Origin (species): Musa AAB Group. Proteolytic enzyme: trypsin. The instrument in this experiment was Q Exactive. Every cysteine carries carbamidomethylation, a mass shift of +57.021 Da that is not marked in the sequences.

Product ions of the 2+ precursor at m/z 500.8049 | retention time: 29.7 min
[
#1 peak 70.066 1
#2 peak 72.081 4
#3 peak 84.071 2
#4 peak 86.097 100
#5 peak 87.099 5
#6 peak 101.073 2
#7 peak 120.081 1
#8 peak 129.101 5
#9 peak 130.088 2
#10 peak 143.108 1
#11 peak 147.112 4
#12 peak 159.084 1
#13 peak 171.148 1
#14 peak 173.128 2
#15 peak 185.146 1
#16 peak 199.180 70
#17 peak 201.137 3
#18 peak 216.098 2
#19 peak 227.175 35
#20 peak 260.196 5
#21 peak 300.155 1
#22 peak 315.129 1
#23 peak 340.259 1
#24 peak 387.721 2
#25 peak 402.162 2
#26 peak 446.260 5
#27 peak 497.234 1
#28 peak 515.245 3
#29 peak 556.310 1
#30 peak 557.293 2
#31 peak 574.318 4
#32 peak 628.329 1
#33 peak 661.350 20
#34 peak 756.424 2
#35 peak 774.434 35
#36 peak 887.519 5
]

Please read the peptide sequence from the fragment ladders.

The 2+ precursor ion, m/z 500.8049, has neutral mass 999.595 Da.

y series from the C-terminal end, starting value H2O + H+ (19.018):
y1 147.112: +128.094 = K
y2 260.196: +113.084 = L/I
y(n) 446.260: +186.064 = a mass that would fit W, or A + D, or E + G
y(n) 574.318: +128.058 = Q
y(n) 661.350: +87.032 = S
y(n) 774.434: +113.084 = L/I
y(n) 887.519: +113.085 = L/I
From the last y ion up to MH+: 113.08 = L/I

b ladder (N-terminus first), start = proton (1.007):
b2 227.175: +226.168 = possibly L/I + L/I
b3 340.259: +113.084 = L/I

That gives LLLSQ[gap 186.064]LK; these steps do not settle the rest. Mass does not tell L from I, so L stands for either.

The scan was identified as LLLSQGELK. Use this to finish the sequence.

GE weighs 186.064, for the gap of 186.064.
The peptide's calculated mass is 999.596 Da.

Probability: 99%
Peak identities: immonium L/I 86.097 | a2 199.180 | b2 227.175 | y7 774.434 | y6 661.350 | y2 260.196 | immonium L/I iso1 87.099 | y4 446.260 | y1-H2O 129.101 | y8 887.519 | y1 147.112 | y5 574.318 | internal SQGE 402.162 | y5-NH3 557.293 | y1-NH3 130.088 | y7-H2O 756.424 | internal SQ 216.098 | y7²⁺ 387.721 | internal GEL 300.155 | b3 340.259 | internal QGE 315.129 | y5-H2O 556.310